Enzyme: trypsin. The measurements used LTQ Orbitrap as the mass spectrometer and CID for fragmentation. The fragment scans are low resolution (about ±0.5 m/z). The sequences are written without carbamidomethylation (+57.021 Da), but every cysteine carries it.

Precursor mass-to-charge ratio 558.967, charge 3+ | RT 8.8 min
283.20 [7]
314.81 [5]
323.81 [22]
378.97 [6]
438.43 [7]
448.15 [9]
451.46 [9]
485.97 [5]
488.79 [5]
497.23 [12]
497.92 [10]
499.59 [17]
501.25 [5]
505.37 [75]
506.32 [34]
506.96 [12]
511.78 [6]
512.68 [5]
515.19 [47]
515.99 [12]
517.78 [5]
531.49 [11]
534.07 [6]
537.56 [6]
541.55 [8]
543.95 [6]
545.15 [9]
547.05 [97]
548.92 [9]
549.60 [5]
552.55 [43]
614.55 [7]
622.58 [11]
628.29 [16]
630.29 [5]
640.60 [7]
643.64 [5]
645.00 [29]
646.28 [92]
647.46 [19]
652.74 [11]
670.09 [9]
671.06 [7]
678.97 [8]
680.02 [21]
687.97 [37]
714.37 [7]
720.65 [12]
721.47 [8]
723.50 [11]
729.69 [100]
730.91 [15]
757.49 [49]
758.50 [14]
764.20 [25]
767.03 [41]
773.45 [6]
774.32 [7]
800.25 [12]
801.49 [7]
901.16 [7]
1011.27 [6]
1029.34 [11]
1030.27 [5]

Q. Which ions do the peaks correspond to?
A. 646.28 = y6 | 515.19 = b11 2+ | 767.03 = y15 2+ | 687.97 = y13 2+ | 323.81 = y6 2+ | 647.46 = y6 13C | 628.29 = y6-H2O | 800.25 = b9 | 531.49 = y10 2+ | 723.50 = y14 2+ | 1029.34 = b11 | 652.74 = y12 2+ | 448.15 = y4 | 451.46 = b10 2+ | 774.32 = y7 | 438.43 = y8 2+ | 283.20 = b4-H2O | 1030.27 = b11 13C

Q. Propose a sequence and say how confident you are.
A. AASAANKSVTQPTATTR, probability 0.99